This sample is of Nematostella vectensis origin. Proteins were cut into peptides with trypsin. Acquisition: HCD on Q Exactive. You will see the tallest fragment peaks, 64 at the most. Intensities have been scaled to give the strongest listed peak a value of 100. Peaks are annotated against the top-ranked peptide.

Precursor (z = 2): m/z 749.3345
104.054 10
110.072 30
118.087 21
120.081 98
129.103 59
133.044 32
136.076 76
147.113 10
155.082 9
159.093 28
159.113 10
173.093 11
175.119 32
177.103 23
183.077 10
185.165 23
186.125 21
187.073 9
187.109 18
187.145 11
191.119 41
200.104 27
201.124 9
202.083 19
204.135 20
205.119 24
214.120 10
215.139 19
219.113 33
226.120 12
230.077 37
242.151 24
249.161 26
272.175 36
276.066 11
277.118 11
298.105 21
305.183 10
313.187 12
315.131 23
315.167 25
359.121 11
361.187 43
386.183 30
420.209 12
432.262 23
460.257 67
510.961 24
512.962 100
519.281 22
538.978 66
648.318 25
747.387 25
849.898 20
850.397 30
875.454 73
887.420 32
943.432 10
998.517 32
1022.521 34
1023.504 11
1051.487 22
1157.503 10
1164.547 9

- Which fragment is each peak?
  y1 +K (147.113), y2 +G (204.135), y3 +T (305.183), y4 +D (420.209), y5 +V (519.281), y6 +E (648.318), y7 +V (747.387), y9 +GA (875.454), y10 +F (1022.521), y1-H2O (129.103), y2-H2O (186.125), y2-NH3 (187.109), y11-H2O (1164.547), b2-H2O (183.077), b3-H2O (298.105), a2 (173.093), imm. F (120.081), imm. C(cam) (133.044)

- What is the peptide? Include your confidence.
  - EADC(cam)FGAVEVDTGK | 0.99

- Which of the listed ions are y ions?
  y1, y2, y3, y4, y5, y6, y7, y9 and y10.

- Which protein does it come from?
  Xaa-Pro dipeptidase (NEMVEDRAFT_v1g236342, A7RHF5), residues 79 to 92.

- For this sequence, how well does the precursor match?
  The theoretical value, m/z 749.3299, yields a relative error of +6.1 ppm.

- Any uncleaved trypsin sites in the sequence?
  It has none.